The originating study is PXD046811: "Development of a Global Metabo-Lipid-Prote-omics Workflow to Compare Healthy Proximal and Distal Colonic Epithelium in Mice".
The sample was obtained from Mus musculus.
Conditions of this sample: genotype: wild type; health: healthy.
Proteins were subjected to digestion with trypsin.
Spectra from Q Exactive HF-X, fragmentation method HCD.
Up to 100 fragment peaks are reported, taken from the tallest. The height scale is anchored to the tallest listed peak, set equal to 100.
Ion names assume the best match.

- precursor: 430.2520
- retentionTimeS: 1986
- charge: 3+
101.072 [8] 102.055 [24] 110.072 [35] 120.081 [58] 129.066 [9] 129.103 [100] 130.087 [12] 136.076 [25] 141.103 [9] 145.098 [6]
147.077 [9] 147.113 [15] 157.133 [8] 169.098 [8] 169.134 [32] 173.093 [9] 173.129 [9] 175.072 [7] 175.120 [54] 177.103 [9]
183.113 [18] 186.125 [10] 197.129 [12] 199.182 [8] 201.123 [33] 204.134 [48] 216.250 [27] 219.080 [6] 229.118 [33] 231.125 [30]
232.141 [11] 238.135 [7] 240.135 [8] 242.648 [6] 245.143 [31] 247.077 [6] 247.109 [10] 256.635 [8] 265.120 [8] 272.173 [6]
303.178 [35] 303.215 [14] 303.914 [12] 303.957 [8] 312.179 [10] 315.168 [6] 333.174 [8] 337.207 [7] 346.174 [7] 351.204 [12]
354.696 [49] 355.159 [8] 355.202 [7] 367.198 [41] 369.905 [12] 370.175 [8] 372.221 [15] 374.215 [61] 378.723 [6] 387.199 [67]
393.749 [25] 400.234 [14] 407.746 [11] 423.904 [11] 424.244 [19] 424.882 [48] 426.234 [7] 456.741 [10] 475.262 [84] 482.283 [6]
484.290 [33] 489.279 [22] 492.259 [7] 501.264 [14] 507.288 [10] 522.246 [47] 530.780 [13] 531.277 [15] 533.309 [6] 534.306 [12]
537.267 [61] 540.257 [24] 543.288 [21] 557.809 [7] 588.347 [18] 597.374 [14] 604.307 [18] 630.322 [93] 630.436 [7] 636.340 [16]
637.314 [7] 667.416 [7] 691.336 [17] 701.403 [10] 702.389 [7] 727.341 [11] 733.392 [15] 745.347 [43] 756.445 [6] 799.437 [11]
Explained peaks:
175.120: y1+
232.141: y2+
303.178: y3+
374.215: y4+
475.262: y5+
238.135: y5++
588.347: y6+
756.445: y8+
378.723: y8++
507.288: y10++
533.309: b4+
701.403: b6+
351.204: b6++
407.746: b7++
424.244: parent-H2O+++
426.234: KEPA internal
102.055: imm. E
120.081: imm. F
Peptide call: FKKEPALTAAGR [high, 99%]
Modified residues: none
Calculated monoisotopic mass: 1287.7299 Da
Mass error: +3.3 ppm
Intensity explained: 22%
Bonds covered: 8 of 11
Source protein: Interferon regulatory factor 2-binding protein 2 (Irf2bp2, E9Q1P8)
Taxon: Mus musculus